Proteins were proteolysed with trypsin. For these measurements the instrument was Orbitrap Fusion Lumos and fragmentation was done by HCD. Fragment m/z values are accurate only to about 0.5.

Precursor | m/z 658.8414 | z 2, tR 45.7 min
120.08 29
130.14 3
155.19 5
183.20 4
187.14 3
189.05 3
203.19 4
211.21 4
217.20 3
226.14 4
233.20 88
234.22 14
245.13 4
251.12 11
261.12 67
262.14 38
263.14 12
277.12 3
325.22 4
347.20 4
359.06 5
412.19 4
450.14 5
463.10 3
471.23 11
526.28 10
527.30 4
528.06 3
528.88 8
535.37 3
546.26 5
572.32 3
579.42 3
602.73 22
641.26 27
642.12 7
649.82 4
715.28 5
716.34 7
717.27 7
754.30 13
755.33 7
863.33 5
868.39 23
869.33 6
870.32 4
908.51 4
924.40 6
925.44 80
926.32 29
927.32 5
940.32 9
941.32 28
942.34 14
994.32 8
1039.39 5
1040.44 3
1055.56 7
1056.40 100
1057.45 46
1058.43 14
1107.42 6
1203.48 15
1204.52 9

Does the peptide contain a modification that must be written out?
Yes. To be listed: a heavy SILAC label on K12.

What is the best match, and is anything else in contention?
IFMGNLDNSGLK(+8)
Probability: 0.99

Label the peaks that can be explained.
{"1056.40": "y10", "233.20": "a2", "925.44": "y9", "261.12": "b2", "1057.45": "y10 M+1", "120.08": "immonium F", "926.32": "y9 M+1", "641.26": "y6", "868.39": "y8", "602.73": "y11²⁺", "1203.48": "y11", "754.30": "y7", "251.12": "y2-NH3", "526.28": "y5", "1204.52": "y11 M+1", "528.88": "y10²⁺", "755.33": "y7 M+1", "642.12": "y6 M+1", "869.33": "y8 M+1", "546.26": "b5-NH3", "1039.39": "y10-NH3", "155.19": "y1", "412.19": "y4", "527.30": "y5 M+1", "649.82": "precursor-H2O²⁺", "325.22": "y3", "1040.44": "y10-NH3 M+1"}

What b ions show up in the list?
b2.

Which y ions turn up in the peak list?
y1, y3, y4, y5, y6, y7, y8, y9, y10 and y11.

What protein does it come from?
Lactadherin (MFGE8, P79385), residues 203 to 214; it is shared, with other genes numbering 6.